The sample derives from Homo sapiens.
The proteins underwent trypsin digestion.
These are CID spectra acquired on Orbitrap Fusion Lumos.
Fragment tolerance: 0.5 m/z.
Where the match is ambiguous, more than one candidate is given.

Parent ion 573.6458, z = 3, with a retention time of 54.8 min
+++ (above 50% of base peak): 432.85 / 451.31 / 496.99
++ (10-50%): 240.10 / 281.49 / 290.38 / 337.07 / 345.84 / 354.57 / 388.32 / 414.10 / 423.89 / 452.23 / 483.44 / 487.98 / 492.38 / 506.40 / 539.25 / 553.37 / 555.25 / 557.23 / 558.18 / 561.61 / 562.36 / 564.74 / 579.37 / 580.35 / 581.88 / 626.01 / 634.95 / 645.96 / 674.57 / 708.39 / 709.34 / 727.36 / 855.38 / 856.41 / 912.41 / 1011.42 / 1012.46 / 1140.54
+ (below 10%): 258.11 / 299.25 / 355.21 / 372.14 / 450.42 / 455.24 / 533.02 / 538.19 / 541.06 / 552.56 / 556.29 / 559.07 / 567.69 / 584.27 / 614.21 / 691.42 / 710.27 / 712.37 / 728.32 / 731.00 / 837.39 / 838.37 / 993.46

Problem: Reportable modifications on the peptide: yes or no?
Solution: Yes; a TMTpro tag on K13.

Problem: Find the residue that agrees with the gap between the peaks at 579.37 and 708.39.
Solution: Gap 129.02: glutamate (E), residue mass 129.04.

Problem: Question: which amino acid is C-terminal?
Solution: K, that is, lysine.

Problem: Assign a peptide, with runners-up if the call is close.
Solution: EELGQGLQGVEQK[TMTpro] (confidence 99%)

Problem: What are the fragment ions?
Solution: y2++ = 290.38, b3 = 372.14, y5++ = 432.85, y1 = 451.31, y1 isotope = 452.23, y6++ = 496.99, b10++ = 506.40, b5-H2O = 539.25, y7++ = 553.37, b5 = 557.23, b5 isotope = 558.18, parent-H2O+++ = 567.69, y2 = 579.37, y2 isotope = 580.35, y8++ = 581.88, b6 = 614.21, b12-H2O++ = 626.01, b12++ = 634.95, y9++ = 645.96, y10++ = 674.57, y3-NH3 = 691.42, y3 = 708.39, b7 = 727.36, b7 isotope = 728.32, y11++ = 731.00, b8-H2O = 837.39, b8 = 855.38, b8 isotope = 856.41, b9 = 912.41, b10-H2O = 993.46, b10 = 1011.42, b10 isotope = 1012.46, b11 = 1140.54

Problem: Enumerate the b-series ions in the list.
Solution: b3, b5, b6, b7, b8, b9, b10, b11 and b12.